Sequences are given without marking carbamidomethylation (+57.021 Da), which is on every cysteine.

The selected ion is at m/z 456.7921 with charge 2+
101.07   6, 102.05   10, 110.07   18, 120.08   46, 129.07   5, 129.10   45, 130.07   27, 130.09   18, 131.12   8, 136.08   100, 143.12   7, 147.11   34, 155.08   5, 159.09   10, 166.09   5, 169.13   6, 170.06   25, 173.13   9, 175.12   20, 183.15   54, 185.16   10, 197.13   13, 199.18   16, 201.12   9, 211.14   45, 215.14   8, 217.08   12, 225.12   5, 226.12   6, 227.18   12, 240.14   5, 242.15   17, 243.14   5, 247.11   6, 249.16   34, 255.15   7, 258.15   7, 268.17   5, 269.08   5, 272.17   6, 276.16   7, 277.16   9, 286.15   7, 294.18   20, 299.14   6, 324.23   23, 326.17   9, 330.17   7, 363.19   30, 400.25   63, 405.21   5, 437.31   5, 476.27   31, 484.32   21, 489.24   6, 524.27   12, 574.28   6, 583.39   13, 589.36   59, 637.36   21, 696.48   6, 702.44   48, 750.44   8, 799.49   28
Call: IPLLSLEK
ID confidence: speculative, 30%
Lower-ranked matches: LPLIISEK (speculative, 30%); LPLLISEK (speculative, 30%)
Observed mass: 911.570 Da
Ion assignments for the first candidate: 147.11: y1; 276.16: y2; 476.27: y4; 589.36: y5; 702.44: y6; 799.49: y7; 400.25: y7^2+; 211.14: b2; 324.23: b3; 437.31: b4; 129.10: y1-18; 130.09: y1-17; 258.15: y2-18; 183.15: a2; 330.17: int. SLE; 102.05: imm. E

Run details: Experimental condition: organism: Meandrina meandrites; material: coral nubbin (tissue with skeleton). Enzymatic digestion was performed using trypsin. MS/MS acquired on Orbitrap Fusion Lumos.